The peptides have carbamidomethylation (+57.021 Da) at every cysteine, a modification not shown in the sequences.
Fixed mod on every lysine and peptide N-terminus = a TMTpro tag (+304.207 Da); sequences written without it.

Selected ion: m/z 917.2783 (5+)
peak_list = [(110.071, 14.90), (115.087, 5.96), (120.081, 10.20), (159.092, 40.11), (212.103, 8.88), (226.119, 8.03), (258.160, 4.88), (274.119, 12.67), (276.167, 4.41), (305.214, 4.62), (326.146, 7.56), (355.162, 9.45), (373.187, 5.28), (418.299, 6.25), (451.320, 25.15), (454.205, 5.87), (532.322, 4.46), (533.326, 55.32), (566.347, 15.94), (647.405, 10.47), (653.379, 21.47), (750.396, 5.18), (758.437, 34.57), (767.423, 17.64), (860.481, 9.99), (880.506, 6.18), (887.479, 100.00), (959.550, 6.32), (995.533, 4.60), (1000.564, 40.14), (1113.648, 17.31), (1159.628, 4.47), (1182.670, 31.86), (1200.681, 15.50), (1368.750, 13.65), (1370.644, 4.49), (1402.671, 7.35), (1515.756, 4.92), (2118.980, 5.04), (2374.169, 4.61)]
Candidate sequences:
1) LDPQELLSWVVPNNQGIAQEEALHLIDEMDLNSDK, 90%
Modifications: only the fixed ones | Elemental formula: C189[13C]14H323N47[15N]4O66S | Calculated monoisotopic mass: 4581.3558 Da | Protein: Reticulocalbin-2 (Rcn2, Q62703) | Protein positions: 250-284 | Organism: Rattus norvegicus | Neutral mass: 4581.355 Da
Peak labels: 887.479 (b5), 533.326 (b2), 1000.564 (b6), 159.092 (Imm-W), 758.437 (b4), 1182.670 (b8-H2O), 451.320 (y1), 653.379 (y3), 767.423 (y4), 1113.648 (b7), 566.347 (y2), 1200.681 (b8), 110.071 (Imm-H), 1368.750 (b9-H2O), 274.119 (int SW), 355.162 (int PQE), 212.103 (int PN), 226.119 (int PQ), 326.146 (int PNN), 418.299 (b1), 880.506 (y5), 454.205 (int PNNQ), 373.187 (int SWV), 750.396 (y4-NH3), 305.214 (whole tag), 995.533 (y6), 1370.644 (y9)

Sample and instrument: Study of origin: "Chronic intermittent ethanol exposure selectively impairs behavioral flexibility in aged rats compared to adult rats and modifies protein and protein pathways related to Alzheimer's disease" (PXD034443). The origin of the sample is Rattus norvegicus. Recorded for this sample: material: hippocampus; time: aged (70 weeks old at start); tmt mix: ethanol gavage and water gavage rats; fraction: 6. The protease here was trypsin. Mass spectrometer used: Q Exactive HF.